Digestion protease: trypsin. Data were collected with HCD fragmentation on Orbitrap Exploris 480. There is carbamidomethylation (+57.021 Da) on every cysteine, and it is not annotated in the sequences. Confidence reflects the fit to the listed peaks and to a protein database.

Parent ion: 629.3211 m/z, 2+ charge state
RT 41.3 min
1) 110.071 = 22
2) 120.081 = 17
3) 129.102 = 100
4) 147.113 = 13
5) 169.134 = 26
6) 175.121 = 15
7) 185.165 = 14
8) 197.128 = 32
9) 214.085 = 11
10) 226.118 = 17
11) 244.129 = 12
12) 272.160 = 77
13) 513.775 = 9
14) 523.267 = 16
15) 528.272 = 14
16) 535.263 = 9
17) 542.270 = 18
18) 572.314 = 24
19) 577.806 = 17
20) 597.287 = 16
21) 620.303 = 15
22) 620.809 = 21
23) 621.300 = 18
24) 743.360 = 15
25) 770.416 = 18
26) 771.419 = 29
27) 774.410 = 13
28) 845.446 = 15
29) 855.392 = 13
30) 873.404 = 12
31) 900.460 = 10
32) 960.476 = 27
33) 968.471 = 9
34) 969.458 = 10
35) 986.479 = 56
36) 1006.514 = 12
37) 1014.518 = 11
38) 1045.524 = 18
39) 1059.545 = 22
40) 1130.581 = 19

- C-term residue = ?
  G (glycine).

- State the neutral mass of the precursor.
  Applying (m/z − 1.00728) × 2 yields 1256.628 Da.

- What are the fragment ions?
  m/z 272.160: y3 +PVG
m/z 771.419: y7
m/z 900.460: y8 +E
m/z 1014.518: y9 +N
m/z 244.129: b2 +DK
m/z 873.404: b7
m/z 986.479: b8 +I
m/z 542.270: b9++ +P
m/z 226.118: b2-H2O
m/z 855.392: b7-H2O
m/z 968.471: b8-H2O
m/z 969.458: b8-NH3
m/z 620.303: prec-H2O++
m/z 620.809: prec-NH3++

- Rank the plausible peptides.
  DKNEEKEIPVG, almost certain
Likely co-fragmented peptide: KAVDASLDANVR (2+), giving y1 175.121, y7 774.410, y8 845.446, y9 960.476, y10 1059.545, y11 1130.581